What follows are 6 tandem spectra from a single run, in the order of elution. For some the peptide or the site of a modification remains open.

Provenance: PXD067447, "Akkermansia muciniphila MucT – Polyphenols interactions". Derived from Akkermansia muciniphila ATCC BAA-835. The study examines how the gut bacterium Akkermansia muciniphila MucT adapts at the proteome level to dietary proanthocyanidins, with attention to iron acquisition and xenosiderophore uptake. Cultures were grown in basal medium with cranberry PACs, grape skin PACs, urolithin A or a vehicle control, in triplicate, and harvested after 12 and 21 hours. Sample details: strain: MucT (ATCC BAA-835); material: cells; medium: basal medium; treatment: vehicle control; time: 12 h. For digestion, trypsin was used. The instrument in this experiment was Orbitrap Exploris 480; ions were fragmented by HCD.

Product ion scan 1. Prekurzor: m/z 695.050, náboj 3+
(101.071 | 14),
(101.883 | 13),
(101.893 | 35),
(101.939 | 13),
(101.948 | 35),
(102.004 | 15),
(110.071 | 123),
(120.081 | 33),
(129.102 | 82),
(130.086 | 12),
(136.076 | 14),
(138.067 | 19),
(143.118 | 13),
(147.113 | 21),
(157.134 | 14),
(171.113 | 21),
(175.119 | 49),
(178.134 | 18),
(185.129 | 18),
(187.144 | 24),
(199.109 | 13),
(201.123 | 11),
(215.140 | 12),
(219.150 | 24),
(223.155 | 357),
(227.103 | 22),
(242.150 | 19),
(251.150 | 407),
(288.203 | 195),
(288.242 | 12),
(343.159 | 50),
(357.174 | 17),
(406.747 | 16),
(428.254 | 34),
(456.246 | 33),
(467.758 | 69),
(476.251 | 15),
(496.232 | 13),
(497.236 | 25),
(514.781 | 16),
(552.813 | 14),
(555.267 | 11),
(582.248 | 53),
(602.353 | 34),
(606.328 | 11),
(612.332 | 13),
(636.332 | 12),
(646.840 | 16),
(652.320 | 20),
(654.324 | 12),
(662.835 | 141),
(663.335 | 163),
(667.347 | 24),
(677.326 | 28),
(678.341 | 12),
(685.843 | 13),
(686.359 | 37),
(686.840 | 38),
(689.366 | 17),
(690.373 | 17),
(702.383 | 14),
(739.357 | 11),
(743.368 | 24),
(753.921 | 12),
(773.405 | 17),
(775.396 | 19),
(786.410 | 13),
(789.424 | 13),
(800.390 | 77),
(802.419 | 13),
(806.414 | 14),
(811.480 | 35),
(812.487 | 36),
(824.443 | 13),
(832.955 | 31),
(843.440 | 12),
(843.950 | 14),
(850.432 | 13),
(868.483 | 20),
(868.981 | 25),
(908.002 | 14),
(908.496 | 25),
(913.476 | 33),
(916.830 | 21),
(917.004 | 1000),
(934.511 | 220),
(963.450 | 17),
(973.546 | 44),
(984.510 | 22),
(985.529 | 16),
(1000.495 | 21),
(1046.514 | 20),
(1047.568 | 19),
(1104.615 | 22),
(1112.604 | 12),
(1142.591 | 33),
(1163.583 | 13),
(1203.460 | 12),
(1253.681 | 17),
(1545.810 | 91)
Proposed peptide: HLPASAPRPVQAGLGVEDIR
P(correct): 80%
What each peak is: {"y1": 175.119, "y2": 288.203, "y12": 1253.681, "y14++": 753.921, "y16++": 832.955, "y17++": 868.483, "y18++": 917.004, "y19++": 973.546, "b2": 251.150, "y9-H2O++": 456.246, "y16-NH3++": 824.443, "y18-H2O++": 908.002, "y18-NH3++": 908.496, "a2": 223.155, "internal GL-CO": 143.118, "internal GL": 171.113, "internal AGL": 242.150, "Imm-Q": 101.071, "Imm-H": 110.071, "y17++ iso1": 868.981}
Further peaks fit a co-eluting peptide: FVSAAIGPEAEAAR, 2+, precursor 694.86. Ions: b5 476.251, y7 743.368, y8 800.390, y9 913.476, y10 984.510

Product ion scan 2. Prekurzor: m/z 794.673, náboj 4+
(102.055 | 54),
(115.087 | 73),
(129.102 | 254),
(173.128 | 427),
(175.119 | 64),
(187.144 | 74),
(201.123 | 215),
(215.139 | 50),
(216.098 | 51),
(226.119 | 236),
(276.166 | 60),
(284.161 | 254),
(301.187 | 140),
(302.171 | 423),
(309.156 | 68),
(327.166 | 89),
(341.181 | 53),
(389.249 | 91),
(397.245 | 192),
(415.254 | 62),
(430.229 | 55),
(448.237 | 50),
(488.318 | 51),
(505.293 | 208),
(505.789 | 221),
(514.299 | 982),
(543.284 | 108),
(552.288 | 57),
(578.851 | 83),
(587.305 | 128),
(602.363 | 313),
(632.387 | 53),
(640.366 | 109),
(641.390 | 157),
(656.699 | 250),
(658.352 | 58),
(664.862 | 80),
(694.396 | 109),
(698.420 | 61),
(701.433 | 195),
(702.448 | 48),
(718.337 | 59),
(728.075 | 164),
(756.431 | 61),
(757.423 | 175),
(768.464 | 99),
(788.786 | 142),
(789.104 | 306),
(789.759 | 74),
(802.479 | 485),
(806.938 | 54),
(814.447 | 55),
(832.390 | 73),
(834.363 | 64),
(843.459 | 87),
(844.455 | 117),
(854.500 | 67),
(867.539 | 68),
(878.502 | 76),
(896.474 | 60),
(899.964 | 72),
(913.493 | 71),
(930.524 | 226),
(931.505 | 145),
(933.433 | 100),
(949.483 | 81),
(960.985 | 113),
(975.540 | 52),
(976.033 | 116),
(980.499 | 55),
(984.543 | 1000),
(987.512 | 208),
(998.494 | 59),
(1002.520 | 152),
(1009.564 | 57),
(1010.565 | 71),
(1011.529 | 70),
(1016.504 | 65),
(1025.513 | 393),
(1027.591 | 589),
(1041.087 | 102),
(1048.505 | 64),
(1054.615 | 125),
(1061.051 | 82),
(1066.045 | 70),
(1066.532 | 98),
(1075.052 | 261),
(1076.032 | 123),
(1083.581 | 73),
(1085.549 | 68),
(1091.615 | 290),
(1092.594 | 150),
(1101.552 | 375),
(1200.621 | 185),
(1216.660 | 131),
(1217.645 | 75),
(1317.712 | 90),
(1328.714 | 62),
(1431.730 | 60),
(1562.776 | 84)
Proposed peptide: SLRAETVSSATLTNMKTEEVPQTVNVITR
P(correct): 99%
Cleavages seen: 22 of 28
Protein match: TonB-dependent receptor (Amuc_0336, B2UMW9)
What each peak is: {"y1": 175.119, "y2": 276.166, "y3": 389.249, "y4": 488.318, "y5": 602.363, "y6": 701.433, "y7": 802.479, "y8": 930.524, "y9": 1027.591, "y9++": 514.299, "y17++": 980.499, "b2": 201.123, "b6": 658.352, "b7": 757.423, "b8": 844.455, "b10": 1002.520, "b11++": 552.288, "b12": 1216.660, "b13": 1317.712, "b14": 1431.730, "b15": 1562.776, "b17++": 896.474, "b18++": 960.985, "b19++": 1025.513, "b20++": 1075.052, "y9-H2O": 1009.564, "y9-NH3": 1010.565, "y9-H2O++": 505.293, "y9-NH3++": 505.789, "b11-H2O": 1085.549, "b11-H2O++": 543.284, "b19-H2O++": 1016.504, "b20-H2O++": 1066.045, "b20-NH3++": 1066.532, "a2": 173.128, "internal TL-CO": 187.144, "internal TL": 215.139, "internal TN": 216.098, "internal PQ": 226.119, "internal PQT-H2O": 309.156, "internal PQT": 327.166, "Imm-E": 102.055}
Further peaks fit a co-eluting peptide: SITLPDKVTVKVNGSSVQVEGPK, 3+, precursor 794.78. Ions: y3 301.187, b3 302.171, b4 415.254, y4 430.229, y8 843.459, b8 854.500, y10 987.512, b10 1054.615, y11 1101.552, y12 1200.621, y13 1328.714

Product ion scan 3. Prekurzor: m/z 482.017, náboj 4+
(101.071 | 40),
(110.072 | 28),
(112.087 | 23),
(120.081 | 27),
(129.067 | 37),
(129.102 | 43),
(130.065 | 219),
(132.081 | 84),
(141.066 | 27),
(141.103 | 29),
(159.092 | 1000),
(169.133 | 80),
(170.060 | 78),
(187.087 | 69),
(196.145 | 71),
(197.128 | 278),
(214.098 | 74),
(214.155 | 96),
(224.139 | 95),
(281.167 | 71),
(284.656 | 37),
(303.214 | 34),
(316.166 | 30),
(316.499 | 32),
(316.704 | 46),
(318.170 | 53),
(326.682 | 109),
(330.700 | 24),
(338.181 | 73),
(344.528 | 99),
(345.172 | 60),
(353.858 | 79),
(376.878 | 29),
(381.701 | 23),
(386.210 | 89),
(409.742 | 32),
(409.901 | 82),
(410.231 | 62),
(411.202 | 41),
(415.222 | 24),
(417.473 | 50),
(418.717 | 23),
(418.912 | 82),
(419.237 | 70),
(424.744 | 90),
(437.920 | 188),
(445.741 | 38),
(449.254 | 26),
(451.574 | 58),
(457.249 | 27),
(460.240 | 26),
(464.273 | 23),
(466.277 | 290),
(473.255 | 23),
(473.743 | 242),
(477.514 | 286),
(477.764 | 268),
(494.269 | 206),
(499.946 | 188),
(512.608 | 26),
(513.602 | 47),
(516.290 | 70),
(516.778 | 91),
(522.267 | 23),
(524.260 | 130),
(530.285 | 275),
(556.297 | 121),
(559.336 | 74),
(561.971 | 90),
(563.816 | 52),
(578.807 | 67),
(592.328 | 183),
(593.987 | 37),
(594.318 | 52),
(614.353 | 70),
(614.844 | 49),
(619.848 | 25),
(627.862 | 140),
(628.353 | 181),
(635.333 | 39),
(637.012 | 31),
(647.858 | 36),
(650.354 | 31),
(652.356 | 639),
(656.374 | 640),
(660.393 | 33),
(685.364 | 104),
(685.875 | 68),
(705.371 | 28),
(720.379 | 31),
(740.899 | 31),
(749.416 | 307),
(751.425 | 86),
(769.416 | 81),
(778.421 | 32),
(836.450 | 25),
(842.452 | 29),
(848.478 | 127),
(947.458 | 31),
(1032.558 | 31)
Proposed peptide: QLWWGHRIPVWYRK
P(correct): 99%
Cleavages seen: 10 of 13
Protein match: Valine--tRNA ligase (valS, B2UMS7)
What each peak is: {"y2": 303.214, "y3": 466.277, "y4": 652.356, "y4++": 326.682, "y5": 751.425, "y6": 848.478, "y6++": 424.744, "y8++": 559.336, "y9++": 627.862, "y9+++": 418.912, "y10++": 656.374, "y10+++": 437.920, "y11++": 749.416, "y11+++": 499.946, "y12++": 842.452, "y12+++": 561.971, "y1-H2O": 129.102, "y3-NH3": 449.254, "y4-NH3": 635.333, "y4-NH3++": 318.170, "y10-NH3++": 647.858, "y11-NH3++": 740.899, "b2-H2O": 224.139, "b3-NH3": 411.202, "b7-NH3": 947.458, "b7-H2O++": 473.743, "b8-H2O++": 530.285, "b9-H2O++": 578.807, "a1": 101.071, "a2": 214.155, "parent-H2O++++": 477.514, "parent-NH3++++": 477.764, "internal PV-CO": 169.133, "internal PV": 197.128, "internal GHRI": 464.273, "Imm-H": 110.072, "Imm-R-NH3": 112.087, "Imm-W": 159.092}

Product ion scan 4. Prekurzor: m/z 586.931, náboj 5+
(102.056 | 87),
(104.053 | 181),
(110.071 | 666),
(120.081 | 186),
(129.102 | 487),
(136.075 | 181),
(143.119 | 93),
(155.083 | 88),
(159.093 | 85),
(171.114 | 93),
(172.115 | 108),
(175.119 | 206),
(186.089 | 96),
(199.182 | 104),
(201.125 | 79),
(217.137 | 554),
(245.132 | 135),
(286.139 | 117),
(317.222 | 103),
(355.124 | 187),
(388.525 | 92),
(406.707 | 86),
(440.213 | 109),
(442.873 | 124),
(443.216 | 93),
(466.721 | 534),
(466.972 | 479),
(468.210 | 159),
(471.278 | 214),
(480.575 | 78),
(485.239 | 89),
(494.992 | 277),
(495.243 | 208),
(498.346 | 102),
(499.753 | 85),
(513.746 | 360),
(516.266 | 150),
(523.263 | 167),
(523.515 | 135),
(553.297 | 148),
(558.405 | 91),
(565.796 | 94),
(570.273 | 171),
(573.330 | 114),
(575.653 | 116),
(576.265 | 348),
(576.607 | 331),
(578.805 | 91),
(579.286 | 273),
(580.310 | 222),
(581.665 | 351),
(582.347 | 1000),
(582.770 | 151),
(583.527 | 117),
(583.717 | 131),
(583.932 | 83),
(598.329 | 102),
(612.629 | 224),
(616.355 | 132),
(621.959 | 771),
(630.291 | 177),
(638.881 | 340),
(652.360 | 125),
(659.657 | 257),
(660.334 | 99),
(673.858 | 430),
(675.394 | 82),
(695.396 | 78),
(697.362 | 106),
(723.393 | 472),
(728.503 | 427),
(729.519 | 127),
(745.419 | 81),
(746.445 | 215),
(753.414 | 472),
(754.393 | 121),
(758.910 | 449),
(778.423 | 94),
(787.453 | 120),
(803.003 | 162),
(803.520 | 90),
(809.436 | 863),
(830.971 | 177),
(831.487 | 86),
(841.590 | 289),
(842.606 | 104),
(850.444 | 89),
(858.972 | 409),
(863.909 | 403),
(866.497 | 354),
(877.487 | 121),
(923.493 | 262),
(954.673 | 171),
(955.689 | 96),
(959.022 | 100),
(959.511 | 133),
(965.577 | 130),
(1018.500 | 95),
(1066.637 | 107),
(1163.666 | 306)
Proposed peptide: READRFNHHYIGTEHLLLGLLKLGK
P(correct): 90%
Cleavages seen: 11 of 24
Protein match: ATPase AAA-2 domain protein (Amuc_0059, B2ULB6)
What each peak is: {"y3": 317.222, "y5": 558.405, "y7": 728.503, "y8": 841.590, "y9": 954.673, "y15++": 803.003, "b8++": 513.746, "b9+++": 388.525, "b10+++": 442.873, "b11+++": 480.575, "b14++": 863.909, "b14+++": 576.265, "b15+++": 621.959, "b16+++": 659.657, "b17+++": 697.362, "y1-H2O": 129.102, "parent-NH3^5": 583.527, "Imm-E": 102.056, "Imm-H": 110.071, "Imm-F": 120.081, "Imm-Y": 136.075}
Further peaks fit a co-eluting peptide: QAGDLLPTVITVYKDK, 3+, precursor 587.67. Ions: b5 485.239, y4 553.297, y6 753.414, y7 866.497, y10 1163.666

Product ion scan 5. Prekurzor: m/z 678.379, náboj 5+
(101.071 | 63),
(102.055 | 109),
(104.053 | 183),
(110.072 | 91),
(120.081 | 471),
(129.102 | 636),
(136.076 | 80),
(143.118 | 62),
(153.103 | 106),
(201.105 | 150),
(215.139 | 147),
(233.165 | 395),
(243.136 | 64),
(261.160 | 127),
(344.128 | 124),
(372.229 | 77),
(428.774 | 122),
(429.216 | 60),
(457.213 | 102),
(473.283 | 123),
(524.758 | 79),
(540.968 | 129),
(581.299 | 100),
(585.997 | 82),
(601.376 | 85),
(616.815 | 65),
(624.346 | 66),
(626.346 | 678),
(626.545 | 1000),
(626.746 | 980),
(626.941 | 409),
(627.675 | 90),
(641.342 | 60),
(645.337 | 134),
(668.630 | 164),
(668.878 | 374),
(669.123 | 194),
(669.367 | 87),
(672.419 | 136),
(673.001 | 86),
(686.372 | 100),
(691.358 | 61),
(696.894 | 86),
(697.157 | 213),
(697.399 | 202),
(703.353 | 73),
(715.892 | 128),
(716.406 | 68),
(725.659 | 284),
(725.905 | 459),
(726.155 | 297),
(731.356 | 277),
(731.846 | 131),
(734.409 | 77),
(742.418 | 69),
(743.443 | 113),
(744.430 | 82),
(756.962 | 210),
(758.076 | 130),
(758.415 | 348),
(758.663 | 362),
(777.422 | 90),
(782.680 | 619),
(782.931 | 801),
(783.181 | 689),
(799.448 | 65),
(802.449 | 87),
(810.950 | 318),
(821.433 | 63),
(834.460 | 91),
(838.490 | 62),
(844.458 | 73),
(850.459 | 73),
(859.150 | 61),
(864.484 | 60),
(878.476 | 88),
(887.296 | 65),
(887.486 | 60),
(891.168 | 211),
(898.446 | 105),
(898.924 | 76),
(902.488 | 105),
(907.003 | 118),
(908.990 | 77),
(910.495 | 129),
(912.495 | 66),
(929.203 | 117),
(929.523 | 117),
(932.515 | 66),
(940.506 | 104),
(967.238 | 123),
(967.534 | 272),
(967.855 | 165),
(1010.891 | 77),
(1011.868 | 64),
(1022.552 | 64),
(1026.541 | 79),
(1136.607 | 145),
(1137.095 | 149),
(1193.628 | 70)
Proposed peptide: FLPMDLPPVRIVEAAPREELEEIAAKLNAR
P(correct): 90%
Cleavages seen: 10 of 29
Protein match: Protein translocase subunit SecA (secA, B2UPV6)
What each peak is: {"y4": 473.283, "y5": 601.376, "y6": 672.419, "y7": 743.443, "y7++": 372.229, "y8++": 428.774, "y14++": 821.433, "y17+++": 627.675, "y24+++": 891.168, "y27+++": 1010.891, "y28^5": 626.346, "b2": 261.160, "y17-NH3++": 932.515, "b21-NH3++": 1193.628, "a2": 233.165, "Imm-E": 102.055, "Imm-M": 104.053, "Imm-F": 120.081, "y28^5 iso1": 626.545, "y28^5 iso2": 626.746, "y28^5 iso3": 626.941}

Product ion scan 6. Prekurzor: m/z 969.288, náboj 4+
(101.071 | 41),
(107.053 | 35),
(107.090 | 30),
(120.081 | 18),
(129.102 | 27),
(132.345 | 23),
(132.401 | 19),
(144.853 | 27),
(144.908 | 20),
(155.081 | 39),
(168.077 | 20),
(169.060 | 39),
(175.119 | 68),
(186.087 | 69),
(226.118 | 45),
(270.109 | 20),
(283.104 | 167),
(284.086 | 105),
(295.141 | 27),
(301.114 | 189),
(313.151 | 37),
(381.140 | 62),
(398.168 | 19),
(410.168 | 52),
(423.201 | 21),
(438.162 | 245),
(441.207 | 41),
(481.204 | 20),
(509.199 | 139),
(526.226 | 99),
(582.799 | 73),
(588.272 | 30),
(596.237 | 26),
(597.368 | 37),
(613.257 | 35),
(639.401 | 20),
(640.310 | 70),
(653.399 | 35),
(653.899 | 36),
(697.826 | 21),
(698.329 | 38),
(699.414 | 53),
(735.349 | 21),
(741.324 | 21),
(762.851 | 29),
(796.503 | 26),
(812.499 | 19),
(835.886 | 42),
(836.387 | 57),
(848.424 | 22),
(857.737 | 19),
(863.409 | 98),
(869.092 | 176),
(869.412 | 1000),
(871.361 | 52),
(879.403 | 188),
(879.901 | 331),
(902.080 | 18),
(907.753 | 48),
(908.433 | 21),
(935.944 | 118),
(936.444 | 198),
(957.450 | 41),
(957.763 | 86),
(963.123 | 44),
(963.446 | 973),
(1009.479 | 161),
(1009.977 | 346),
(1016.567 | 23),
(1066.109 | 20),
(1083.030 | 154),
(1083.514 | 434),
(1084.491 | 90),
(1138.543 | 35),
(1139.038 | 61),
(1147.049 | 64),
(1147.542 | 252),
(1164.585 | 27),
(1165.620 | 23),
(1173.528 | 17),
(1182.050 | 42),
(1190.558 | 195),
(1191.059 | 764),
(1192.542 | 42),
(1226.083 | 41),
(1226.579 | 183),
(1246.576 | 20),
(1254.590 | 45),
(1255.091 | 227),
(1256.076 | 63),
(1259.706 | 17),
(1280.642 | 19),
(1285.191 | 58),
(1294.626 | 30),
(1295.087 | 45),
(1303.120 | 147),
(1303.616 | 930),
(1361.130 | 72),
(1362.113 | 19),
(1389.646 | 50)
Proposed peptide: RVLIDAKPEGLLPEWLRFLNGVVDSEDLPLNISR
P(correct): 60%
What each peak is: {"y1": 175.119, "y6": 699.414, "y7": 812.499, "b5": 597.368, "b7": 796.503, "b12++": 653.399, "b2-NH3++": 120.081, "b12++ iso1": 653.899}